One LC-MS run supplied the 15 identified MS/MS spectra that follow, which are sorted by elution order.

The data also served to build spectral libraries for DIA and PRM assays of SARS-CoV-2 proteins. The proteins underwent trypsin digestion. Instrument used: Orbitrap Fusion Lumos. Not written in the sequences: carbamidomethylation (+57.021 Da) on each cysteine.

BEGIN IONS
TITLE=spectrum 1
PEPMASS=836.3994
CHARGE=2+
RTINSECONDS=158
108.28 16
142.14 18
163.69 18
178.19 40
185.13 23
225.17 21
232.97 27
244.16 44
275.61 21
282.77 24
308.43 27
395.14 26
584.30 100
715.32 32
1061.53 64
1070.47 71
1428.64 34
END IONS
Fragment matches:
- 185.13: b2
- 244.16: y2
- 584.30: y5
- 1061.53: y9
- 1070.47: b9-H2O
Proposed sequence: ALECHPDKHPENPK
Confidence: probable
Modifications: only the fixed ones
Intensity explained: 50%
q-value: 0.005
Stretches of unproven order: A1-L2, E3-H5, P6-H9, P10-N12, P13-K14

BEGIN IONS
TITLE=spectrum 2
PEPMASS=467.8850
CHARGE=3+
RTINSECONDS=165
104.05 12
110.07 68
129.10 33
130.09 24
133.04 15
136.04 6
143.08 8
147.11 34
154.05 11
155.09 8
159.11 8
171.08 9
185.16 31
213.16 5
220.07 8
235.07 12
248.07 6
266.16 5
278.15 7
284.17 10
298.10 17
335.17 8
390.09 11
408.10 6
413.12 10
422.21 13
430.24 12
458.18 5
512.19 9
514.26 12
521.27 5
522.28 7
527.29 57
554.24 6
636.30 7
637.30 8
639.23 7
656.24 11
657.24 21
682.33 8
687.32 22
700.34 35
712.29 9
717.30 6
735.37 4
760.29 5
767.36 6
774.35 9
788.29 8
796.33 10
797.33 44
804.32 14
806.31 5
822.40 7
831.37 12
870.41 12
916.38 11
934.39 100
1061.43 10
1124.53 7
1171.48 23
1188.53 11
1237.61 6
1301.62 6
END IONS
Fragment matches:
- 110.07: immonium H
- 129.10: y1-H2O
- 130.09: y1-NH3
- 133.04: immonium C(cam)
- 147.11: y1
- 185.16: a2
- 213.16: b2
- 458.18: y8-H2O++
- 717.30: y6
- 804.32: y7
- 1061.43: y10
- 1171.48: y11-H2O
Proposed sequence: LVQGAESGCHSEK
Confidence: probable
Modifications: only the fixed ones
Intensity explained: 28%
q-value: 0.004
Stretches of unproven order: L1-V2, G4-E6, G8-E12

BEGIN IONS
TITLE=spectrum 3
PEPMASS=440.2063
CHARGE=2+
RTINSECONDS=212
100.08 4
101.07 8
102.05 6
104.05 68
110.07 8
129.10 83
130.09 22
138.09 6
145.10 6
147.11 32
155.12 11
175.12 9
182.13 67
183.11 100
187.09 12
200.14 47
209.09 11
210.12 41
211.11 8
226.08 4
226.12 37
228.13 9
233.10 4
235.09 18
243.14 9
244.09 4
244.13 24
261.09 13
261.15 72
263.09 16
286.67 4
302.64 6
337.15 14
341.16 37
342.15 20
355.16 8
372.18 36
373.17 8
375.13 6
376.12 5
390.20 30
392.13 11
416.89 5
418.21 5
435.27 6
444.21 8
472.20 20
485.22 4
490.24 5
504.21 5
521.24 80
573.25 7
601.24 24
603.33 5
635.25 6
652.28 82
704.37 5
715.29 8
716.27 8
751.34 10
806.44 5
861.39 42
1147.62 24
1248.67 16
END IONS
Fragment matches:
- 101.07: a1
- 102.05: immonium E
- 104.05: immonium M
- 129.10: y1-H2O
- 130.09: y1-NH3
- 147.11: y1
- 200.14: a2
- 210.12: b2-H2O
- 211.11: b2-NH3
- 226.08: int(EN-H2O)
- 228.13: b2
- 233.10: int(ME-CO)
- 235.09: int(MM-CO)
- 243.14: y2-H2O
- 244.09: int(EN)
- 244.13: y2-NH3
- 261.09: int(ME)
- 261.15: y2
- 263.09: int(MM)
- 341.16: b3-H2O
- 342.15: b3-NH3
- 372.18: y3-H2O
- 373.17: y3-NH3
- 375.13: int(MEN)
- 390.20: y3
- 392.13: int(MME)
- 472.20: b4-H2O
- 504.21: y4-NH3
- 521.24: y4
- 601.24: b5-H2O
- 635.25: y5-NH3
- 652.28: y5
- 715.29: b6-H2O
- 716.27: b6-NH3
- 751.34: y6
Proposed sequence: QVMMENK
Confidence: secure
Modifications: none
Intensity explained: 66%
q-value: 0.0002
Stretches of unproven order: none

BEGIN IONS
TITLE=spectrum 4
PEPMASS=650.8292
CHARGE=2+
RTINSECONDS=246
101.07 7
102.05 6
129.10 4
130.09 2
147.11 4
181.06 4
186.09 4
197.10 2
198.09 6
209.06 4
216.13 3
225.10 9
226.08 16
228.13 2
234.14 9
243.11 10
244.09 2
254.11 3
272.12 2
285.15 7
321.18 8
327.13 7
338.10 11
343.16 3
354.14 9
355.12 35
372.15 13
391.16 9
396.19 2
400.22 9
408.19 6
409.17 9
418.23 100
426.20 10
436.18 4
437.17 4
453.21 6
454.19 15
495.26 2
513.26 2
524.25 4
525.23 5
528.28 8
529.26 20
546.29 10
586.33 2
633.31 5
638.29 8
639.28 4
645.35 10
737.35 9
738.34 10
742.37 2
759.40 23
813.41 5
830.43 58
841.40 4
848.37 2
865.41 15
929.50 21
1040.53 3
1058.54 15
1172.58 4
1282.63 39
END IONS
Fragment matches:
- 101.07: a1
- 102.05: immonium E
- 129.10: y1-H2O
- 130.09: y1-NH3
- 147.11: y1
- 186.09: int(AN)
- 216.13: y2-H2O
- 225.10: b2-H2O
- 226.08: b2-NH3
- 228.13: int(VQ)
- 234.14: y2
- 243.11: b2
- 244.09: int(NE)
- 254.11: int(PSS-H2O)
- 272.12: int(PSS)
- 285.15: int(VAN)
- 321.18: y3
- 343.16: int(NEV)
- 354.14: b3-H2O
- 355.12: b3-NH3
- 372.15: b3
- 400.22: y4-H2O
- 418.23: y4
- 453.21: b4-H2O
- 454.19: b4-NH3
- 524.25: b5-H2O
- 525.23: b5-NH3
- 528.28: y5-H2O
- 529.26: y5-NH3
- 546.29: y5
- 638.29: b6-H2O
- 639.28: b6-NH3
- 645.35: y6
- 737.35: b7-H2O
- 738.34: b7-NH3
- 742.37: y7-NH3
- 759.40: y7
- 813.41: y8-NH3
- 830.43: y8
- 865.41: b8-H2O
- 929.50: y9
- 1040.53: y10-H2O
- 1058.54: y10
- 1172.58: y11
Proposed sequence: QNEVANVQPSSK
Confidence: secure
Modifications: none
Intensity explained: 79%
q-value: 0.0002
Stretches of unproven order: none

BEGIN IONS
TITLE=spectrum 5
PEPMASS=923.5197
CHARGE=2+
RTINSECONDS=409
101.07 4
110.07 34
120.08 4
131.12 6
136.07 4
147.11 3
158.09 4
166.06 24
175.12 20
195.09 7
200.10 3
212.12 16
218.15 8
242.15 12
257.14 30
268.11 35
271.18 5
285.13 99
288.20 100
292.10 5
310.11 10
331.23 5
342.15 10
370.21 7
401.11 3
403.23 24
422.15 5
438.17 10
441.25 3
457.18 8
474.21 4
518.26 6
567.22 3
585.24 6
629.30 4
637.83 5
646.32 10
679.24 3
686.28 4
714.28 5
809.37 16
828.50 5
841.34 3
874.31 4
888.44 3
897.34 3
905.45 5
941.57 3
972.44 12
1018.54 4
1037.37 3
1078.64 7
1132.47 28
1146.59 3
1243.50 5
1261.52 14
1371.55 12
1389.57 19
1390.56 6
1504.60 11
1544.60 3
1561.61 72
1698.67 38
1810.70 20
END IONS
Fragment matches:
- 101.07: immonium Q
- 110.07: immonium H
- 147.11: y1
- 218.15: y2
- 242.15: b2
- 331.23: y3
- 370.21: b3
- 441.25: b4
- 637.83: b11++
- 828.50: y7
- 888.44: b8-NH3
- 905.45: b8
- 941.57: y8
- 1018.54: b9
- 1078.64: y9
- 1146.59: b10
Proposed sequence: LQQAAQQHIQQQLLAK
Confidence: probable
Modifications: none
Intensity explained: 13%
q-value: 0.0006
Stretches of unproven order: L1-Q2, A5-Q7, Q12-L13

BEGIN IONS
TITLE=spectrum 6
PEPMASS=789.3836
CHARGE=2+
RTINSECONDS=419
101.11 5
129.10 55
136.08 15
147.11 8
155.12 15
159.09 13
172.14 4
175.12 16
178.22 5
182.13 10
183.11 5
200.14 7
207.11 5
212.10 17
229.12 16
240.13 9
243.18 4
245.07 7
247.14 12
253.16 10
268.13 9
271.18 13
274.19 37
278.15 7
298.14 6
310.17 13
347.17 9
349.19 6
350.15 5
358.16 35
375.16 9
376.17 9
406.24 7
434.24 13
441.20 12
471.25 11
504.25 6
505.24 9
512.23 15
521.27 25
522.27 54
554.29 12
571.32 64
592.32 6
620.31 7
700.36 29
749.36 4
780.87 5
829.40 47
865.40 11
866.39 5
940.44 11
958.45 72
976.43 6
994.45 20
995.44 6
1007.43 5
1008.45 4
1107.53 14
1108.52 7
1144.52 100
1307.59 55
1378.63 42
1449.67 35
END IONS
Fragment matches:
- 101.11: a1
- 136.08: immonium Y
- 159.09: immonium W
- 172.14: a2
- 175.12: y1
- 182.13: b2-H2O
- 183.11: b2-NH3
- 200.14: b2
- 229.12: int(EV)
- 243.18: a3
- 253.16: b3-H2O
- 271.18: b3
- 274.19: y2
- 298.14: int(EPA)
- 350.15: int(YW)
- 406.24: a4
- 434.24: b4
- 554.29: y5-NH3
- 571.32: y5
- 592.32: a5
- 620.31: b5
- 700.36: y6
- 749.36: b6
- 780.87: precursor-NH3++
- 829.40: y7
- 940.44: y8-H2O
- 958.45: y8
- 1144.52: y9
- 1307.59: y10
- 1378.63: y11
- 1449.67: y12
Proposed sequence: KAAYWEEEPAEVR
Confidence: secure
Modifications: none
Intensity explained: 61%
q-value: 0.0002
Stretches of unproven order: P9-E11

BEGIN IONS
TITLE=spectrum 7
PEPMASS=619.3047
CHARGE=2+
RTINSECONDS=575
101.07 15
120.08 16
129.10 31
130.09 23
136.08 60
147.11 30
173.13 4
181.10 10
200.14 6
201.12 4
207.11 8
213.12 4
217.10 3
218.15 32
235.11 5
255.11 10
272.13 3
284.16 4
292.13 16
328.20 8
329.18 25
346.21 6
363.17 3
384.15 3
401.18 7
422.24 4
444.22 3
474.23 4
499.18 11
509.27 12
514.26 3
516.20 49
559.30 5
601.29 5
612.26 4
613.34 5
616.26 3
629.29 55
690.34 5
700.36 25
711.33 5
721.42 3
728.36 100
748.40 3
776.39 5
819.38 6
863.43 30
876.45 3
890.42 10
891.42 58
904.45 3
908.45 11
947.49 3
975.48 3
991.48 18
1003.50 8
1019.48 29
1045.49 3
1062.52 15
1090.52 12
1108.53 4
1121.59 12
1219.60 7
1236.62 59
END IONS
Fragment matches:
- 101.07: immonium Q
- 120.08: immonium F
- 129.10: y1-H2O
- 130.09: y1-NH3
- 147.11: y1
- 207.11: a2
- 217.10: b2-H2O
- 235.11: b2
- 422.24: y3
- 559.30: y4
- 690.34: y5
- 819.38: y6
- 890.42: y7
- 1003.50: y8
Proposed sequence: FSLAEMHFQK
Confidence: probable
Modifications: none
Intensity explained: 18%
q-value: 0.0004
Stretches of unproven order: F1-S2, F8-Q9

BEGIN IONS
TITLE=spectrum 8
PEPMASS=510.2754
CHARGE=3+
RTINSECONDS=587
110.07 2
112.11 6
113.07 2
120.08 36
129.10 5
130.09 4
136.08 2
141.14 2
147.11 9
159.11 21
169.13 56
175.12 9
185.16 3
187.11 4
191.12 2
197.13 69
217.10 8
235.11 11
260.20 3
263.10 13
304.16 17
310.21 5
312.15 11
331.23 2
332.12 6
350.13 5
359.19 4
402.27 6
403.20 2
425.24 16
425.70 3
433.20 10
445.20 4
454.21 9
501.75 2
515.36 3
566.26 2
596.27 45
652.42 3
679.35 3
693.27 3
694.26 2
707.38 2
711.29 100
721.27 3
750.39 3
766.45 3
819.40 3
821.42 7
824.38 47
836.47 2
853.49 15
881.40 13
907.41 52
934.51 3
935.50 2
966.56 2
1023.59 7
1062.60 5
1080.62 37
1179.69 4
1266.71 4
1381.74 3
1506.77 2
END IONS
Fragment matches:
- 110.07: immonium H
- 120.08: immonium F
- 129.10: y1-H2O
- 130.09: y1-NH3
- 147.11: y1
- 235.11: a2
- 260.20: y2
- 263.10: b2
- 331.23: y3
- 332.12: b3-H2O
- 350.13: b3
- 402.27: y4
- 515.36: y5
- 652.42: y6
- 766.45: y7
- 836.47: y8-NH3
- 853.49: y8
- 966.56: y9
- 1023.59: y10
- 1062.60: y11-H2O
- 1080.62: y11
- 1179.69: y12
- 1266.71: y13
- 1381.74: y14
Proposed sequence: FDSVGGLSNHIAALK
Confidence: secure
Modifications: none
Intensity explained: 26%
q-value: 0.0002
Stretches of unproven order: none

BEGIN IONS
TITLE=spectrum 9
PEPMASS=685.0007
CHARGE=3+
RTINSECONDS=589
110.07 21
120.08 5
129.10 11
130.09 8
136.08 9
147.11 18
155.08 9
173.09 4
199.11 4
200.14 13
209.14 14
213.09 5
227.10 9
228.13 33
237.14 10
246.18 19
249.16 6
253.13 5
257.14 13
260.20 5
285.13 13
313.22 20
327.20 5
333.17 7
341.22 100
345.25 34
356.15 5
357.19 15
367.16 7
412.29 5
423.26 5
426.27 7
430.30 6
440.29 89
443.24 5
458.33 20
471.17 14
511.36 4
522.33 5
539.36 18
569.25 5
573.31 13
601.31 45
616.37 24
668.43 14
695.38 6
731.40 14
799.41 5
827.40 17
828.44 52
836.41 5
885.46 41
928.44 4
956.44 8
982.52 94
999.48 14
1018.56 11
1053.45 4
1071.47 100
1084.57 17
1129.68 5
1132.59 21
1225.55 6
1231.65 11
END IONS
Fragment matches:
- 120.08: immonium F
- 129.10: y1-H2O
- 130.09: y1-NH3
- 147.11: y1
- 155.08: int(PG)
- 173.09: a2
- 199.11: int(PE-CO)
- 213.09: int(DP)
- 227.10: int(PE)
- 260.20: y2
- 356.15: int(PEE)
- 357.19: b3
- 367.16: int(DPGP)
- 412.29: y4-H2O
- 430.30: y4
- 443.24: y9++
- 471.17: int(PEED)
- 569.25: int(PDGEGL)
- 573.31: a5
- 601.31: b5
- 616.37: y6
- 731.40: y7
- 799.41: a7
- 827.40: b7
- 828.44: y8
- 885.46: y9
- 956.44: b8
- 982.52: y10
- 1053.45: b9-H2O
- 1071.47: b9
- 1225.55: b11
Proposed sequence: AERPFPEEDPGPDGEGLLK
Confidence: secure
Modifications: none
Intensity explained: 49%
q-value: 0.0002
Stretches of unproven order: A1-R3, P4-F5, P6-E7, G14-E15, G16-L17

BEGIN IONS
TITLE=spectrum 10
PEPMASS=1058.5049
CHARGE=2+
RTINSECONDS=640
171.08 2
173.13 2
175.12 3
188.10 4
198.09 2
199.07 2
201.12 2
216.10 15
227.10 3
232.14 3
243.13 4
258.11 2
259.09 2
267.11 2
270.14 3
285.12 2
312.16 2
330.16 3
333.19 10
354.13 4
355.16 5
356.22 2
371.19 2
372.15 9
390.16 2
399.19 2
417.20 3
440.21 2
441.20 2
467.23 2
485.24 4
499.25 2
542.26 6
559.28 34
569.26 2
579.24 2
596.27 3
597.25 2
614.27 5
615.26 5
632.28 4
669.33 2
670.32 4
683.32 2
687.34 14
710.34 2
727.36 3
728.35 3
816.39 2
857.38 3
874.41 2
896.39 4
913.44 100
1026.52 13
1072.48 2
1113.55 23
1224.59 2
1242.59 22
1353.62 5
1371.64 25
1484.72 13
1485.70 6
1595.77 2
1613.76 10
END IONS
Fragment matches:
- 173.13: int(SL-CO)
- 175.12: y1
- 188.10: a2
- 198.09: b2-H2O
- 199.07: b2-NH3
- 201.12: int(SL)
- 216.10: b2
- 227.10: int(PE)
- 232.14: y2
- 243.13: int(LE)
- 258.11: int(EQ)
- 259.09: int(EE)
- 285.12: b3-H2O
- 312.16: int(SLE-H2O)
- 330.16: int(SLE)
- 333.19: y3
- 355.16: int(PEQ)
- 356.22: int(LEL)
- 372.15: b4-H2O
- 390.16: b4
- 417.20: int(SSLE)
- 485.24: b5-H2O
- 542.26: y5-NH3
- 559.28: y5
- 614.27: b6-H2O
- 615.26: b6-NH3
- 632.28: b6
- 669.33: y6-H2O
- 670.32: y6-NH3
- 687.34: y6
- 727.36: b7-H2O
- 728.35: b7-NH3
- 816.39: y7
- 857.38: b8-NH3
- 874.41: b8
- 913.44: y8
- 1026.52: y9
- 1072.48: b10-H2O
- 1113.55: y10
- 1224.59: y11-H2O
- 1242.59: y11
- 1353.62: y12-H2O
- 1371.64: y12
- 1484.72: y13
- 1613.76: y14
Proposed sequence: NTSSLELEESLPEQPETGR
Confidence: secure
Modifications: none
Intensity explained: 89%
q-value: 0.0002
Stretches of unproven order: N1-T2, P15-E16

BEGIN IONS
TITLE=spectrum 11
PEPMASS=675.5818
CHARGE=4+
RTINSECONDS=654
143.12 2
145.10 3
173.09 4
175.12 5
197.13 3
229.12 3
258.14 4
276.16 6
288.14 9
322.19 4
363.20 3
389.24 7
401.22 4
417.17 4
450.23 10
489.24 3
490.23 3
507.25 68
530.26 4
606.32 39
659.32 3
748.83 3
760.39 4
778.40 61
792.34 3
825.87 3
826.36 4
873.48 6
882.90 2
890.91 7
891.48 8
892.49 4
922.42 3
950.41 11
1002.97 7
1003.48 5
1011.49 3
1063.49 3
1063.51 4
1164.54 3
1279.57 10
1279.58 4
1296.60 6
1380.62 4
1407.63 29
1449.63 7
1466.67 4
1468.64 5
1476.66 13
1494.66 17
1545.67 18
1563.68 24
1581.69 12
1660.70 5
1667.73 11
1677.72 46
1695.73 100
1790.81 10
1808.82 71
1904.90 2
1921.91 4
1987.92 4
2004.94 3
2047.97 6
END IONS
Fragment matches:
- 145.10: int(TA-CO)
- 173.09: int(TA)
- 175.12: y1
- 229.12: b2
- 363.20: y3
- 417.17: int(QSSN)
- 450.23: y4
- 489.24: y5-H2O
- 507.25: y5
- 606.32: y6
- 760.39: y8-H2O
- 778.40: y8
- 873.48: y9-H2O
- 922.42: a8
- 950.41: b8
- 1002.97: b18-H2O++
- 1063.49: b9
- 1164.54: b10
- 1279.58: b11
- 1407.63: b12
- 1466.67: a13
- 1476.66: b13-H2O
- 1494.66: b13
- 1563.68: b14-H2O
- 1581.69: b14
- 1667.73: a15
- 1677.72: b15-H2O
- 1695.73: b15
- 1790.81: b16-H2O
- 1808.82: b16
- 1921.91: b17
- 2004.94: b18-H2O
Proposed sequence: LDLSHCSHLTDQSSNLLTAVGSSTR
Confidence: secure
Modifications: only the fixed ones
Intensity explained: 79%
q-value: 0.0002
Stretches of unproven order: L1-D2, L3-H8, T18-A19, S23-T24

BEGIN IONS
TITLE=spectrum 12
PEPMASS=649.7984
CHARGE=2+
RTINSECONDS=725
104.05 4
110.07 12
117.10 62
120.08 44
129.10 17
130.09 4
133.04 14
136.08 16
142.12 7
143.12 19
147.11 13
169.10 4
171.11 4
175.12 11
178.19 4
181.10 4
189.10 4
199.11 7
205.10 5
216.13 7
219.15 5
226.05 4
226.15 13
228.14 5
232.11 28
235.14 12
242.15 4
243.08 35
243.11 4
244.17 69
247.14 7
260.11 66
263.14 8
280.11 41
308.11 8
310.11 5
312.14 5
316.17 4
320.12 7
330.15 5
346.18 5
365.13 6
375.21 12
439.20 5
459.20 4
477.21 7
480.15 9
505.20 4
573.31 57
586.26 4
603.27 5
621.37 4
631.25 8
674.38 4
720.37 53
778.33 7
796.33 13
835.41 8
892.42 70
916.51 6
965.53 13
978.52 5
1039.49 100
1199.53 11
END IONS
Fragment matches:
- 104.05: immonium M
- 120.08: immonium F
- 129.10: y1-H2O
- 130.09: y1-NH3
- 133.04: immonium C(cam)
- 147.11: y1
- 171.11: int(PT-CO)
- 181.10: int(PT-H2O)
- 199.11: int(PT)
- 205.10: int(FG)
- 226.15: y2-H2O
- 232.11: a2
- 244.17: y2
- 260.11: b2
- 280.11: int(CF-CO)
- 308.11: int(CF)
- 312.14: int(PTM-H2O)
- 320.12: int(FGD)
- 330.15: int(PTM)
- 346.18: int(FPT)
- 365.13: int(CFG)
- 375.21: y3
- 477.21: int(FPTM)
- 480.15: int(CFGD)
- 573.31: y5
- 720.37: y6
- 835.41: y7
- 892.42: y8
- 1039.49: y9
- 1199.53: y10
Proposed sequence: VCFGDFPTMPK
Confidence: secure
Modifications: only the fixed ones
Intensity explained: 68%
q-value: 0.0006
Stretches of unproven order: P7-T8

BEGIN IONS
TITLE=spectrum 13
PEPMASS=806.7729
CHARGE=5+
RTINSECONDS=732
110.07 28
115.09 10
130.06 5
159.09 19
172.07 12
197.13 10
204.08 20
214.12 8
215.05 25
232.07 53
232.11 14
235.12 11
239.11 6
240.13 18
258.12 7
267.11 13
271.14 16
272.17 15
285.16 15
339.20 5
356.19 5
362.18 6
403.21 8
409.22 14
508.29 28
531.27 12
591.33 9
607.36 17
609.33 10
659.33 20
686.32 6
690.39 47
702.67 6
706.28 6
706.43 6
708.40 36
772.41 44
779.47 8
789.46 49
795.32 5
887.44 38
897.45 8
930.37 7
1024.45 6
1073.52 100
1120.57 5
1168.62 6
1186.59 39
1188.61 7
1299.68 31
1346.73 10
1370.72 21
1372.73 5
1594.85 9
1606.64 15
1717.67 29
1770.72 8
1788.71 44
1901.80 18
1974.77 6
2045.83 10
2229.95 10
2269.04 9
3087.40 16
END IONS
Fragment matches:
- 110.07: immonium H
- 159.09: immonium W
- 172.07: int(NG)
- 204.08: a2
- 214.12: int(VN)
- 232.07: b2
- 235.12: int(PH)
- 258.12: int(AW)
- 271.14: int(VNG)
- 272.17: y2
- 285.16: int(NGI)
- 356.19: int(NGIA)
- 403.21: y3
- 531.27: y4
- 659.33: y5
- 772.41: y6
- 887.44: y7
- 1073.52: y8
- 1186.59: y9
- 1299.68: y10
- 1370.72: y11
- 2269.04: y19
- 3087.40: y26
Proposed sequence: ACVNGIAWAPHSSCHICTAADDHQALIWDIQQMPR
Confidence: probable
Modifications: only the fixed ones
Intensity explained: 49%
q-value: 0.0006
Stretches of unproven order: A1-C2, V3-A9, P10-I16, C17-Q24, P34-R35

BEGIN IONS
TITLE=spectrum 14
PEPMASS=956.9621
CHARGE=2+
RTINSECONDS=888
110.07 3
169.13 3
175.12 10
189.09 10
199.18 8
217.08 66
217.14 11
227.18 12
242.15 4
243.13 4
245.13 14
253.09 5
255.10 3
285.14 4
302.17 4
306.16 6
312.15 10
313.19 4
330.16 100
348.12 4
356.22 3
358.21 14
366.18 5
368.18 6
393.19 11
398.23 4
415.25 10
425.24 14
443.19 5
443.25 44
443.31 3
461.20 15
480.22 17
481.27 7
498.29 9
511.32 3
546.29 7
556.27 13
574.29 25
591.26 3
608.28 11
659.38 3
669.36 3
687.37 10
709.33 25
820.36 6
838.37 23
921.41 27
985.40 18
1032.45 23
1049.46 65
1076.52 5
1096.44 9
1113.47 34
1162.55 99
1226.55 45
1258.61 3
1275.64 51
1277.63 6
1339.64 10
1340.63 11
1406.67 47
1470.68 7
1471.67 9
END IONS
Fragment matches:
- 175.12: y1
- 189.09: a2
- 199.18: int(LL-CO)
- 217.08: b2
- 217.14: int(LM-CO)
- 227.18: int(LL)
- 242.15: int(IQ)
- 243.13: int(EL)
- 245.13: int(LM)
- 302.17: a3
- 306.16: y2
- 312.15: b3-H2O
- 330.16: b3
- 356.22: int(ELL)
- 358.21: int(LLM)
- 393.19: y3
- 415.25: a4
- 425.24: b4-H2O
- 443.25: b4
- 480.22: y4
- 546.29: a5
- 574.29: b5
- 591.26: y5-NH3
- 608.28: y5
- 659.38: a6
- 669.36: b6-H2O
- 687.37: b6
- 709.33: y6
- 820.36: y7-H2O
- 838.37: y7
- 921.41: y8-CH4SO
- 985.40: y8
- 1049.46: y9-CH4SO
- 1096.44: y9-NH3
- 1113.47: y9
- 1162.55: y10-CH4SO
- 1226.55: y10
- 1275.64: y11-CH4SO
- 1339.64: y11
- 1406.67: y12-CH4SO
- 1470.68: y12
- 1471.67: y12 isotope
Proposed sequence: SELLMIIQM[Oxidation]ETQSSMR
Confidence: secure
Modifications: oxidation on M9
Intensity explained: 86%
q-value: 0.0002
Stretches of unproven order: S1-E2

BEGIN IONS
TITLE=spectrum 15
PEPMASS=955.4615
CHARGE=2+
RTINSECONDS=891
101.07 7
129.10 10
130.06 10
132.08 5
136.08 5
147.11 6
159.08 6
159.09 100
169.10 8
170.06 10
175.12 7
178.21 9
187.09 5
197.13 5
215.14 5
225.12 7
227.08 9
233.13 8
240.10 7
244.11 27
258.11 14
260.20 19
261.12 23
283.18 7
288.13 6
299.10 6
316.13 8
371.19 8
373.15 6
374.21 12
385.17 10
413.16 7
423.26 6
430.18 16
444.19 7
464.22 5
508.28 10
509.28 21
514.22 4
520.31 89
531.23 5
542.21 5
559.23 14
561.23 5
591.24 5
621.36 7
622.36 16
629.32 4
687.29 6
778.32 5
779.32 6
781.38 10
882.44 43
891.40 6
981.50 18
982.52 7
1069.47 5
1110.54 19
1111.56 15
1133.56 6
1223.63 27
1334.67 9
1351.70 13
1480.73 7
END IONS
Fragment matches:
- 101.07: immonium Q
- 129.10: y1-H2O
- 136.08: immonium Y
- 147.11: y1
- 159.09: immonium W
- 233.13: int(PY-CO)
- 240.10: int(EQ-H2O)
- 244.11: b2
- 258.11: int(EQ)
- 260.20: y2
- 261.12: int(PY)
- 288.13: int(WE-CO)
- 316.13: int(WE)
- 373.15: int(GWE)
- 374.21: int(PYL)
- 423.26: y3
- 430.18: b3
- 444.19: int(WEQ)
- 520.31: y4
- 531.23: a4
- 559.23: b4
- 621.36: y5
- 687.29: b5
- 781.38: y6
- 882.44: y7
- 981.50: y8
- 1110.54: y9
- 1223.63: y10
- 1334.67: y11-NH3
- 1351.70: y11
- 1480.73: y12
Proposed sequence: WGWEQLEVTCTPYLK
Confidence: secure
Modifications: only the fixed ones
Intensity explained: 69%
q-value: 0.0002
Stretches of unproven order: W1-G2